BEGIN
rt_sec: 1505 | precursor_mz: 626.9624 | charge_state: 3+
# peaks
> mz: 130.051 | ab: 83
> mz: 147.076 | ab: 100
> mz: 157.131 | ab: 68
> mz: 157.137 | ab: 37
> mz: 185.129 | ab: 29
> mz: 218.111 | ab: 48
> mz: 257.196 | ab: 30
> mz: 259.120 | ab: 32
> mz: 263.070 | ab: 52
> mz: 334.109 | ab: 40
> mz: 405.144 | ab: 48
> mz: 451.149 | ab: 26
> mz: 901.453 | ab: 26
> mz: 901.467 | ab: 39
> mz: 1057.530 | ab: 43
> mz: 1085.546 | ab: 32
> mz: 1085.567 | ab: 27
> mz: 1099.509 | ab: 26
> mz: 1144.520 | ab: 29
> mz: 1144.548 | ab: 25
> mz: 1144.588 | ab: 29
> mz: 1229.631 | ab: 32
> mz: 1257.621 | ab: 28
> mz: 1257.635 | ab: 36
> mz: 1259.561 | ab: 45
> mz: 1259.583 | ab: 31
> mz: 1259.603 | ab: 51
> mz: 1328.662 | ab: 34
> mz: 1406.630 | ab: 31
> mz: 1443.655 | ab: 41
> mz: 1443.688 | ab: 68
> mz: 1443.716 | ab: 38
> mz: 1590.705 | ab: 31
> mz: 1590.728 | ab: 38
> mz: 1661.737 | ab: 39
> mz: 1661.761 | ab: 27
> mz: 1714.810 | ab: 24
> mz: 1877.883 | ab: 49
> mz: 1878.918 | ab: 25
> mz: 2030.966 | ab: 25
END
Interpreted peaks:
147.076 y1
218.111 y2
185.129 b2
1085.546 b9
1257.621 b11
1328.662 b12
1443.688 b13
1590.728 b14
1661.761 b15
130.051 y1-NH3
1714.810 b16-H2O
157.131 a2
1057.530 a9
1229.631 a11
334.109 internal ADM[Oxidation]
405.144 internal AADM[Oxidation]
Match: ALNEDLRSWTAADM[Oxidation]AAQ
Match probability: 99%
Modifications: oxidation on M14
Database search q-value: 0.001

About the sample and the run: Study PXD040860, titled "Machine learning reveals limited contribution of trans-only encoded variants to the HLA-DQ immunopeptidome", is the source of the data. The origin of the sample is Homo sapiens. Conditions of this sample: run type: fraction series; strain: IHW09100; material: HLA-homozygous B lymphoblastoid cells; medium: RPMI with 15% fetal bovine serum and sodium pyruvate; extract: HLA-DQ-bound peptides (SPVL3 antibody affinity eluate); fraction: RP-HPLC fraction 22. The workflow contained no protease digestion step. Mass spectrometer used: TripleTOF 5600.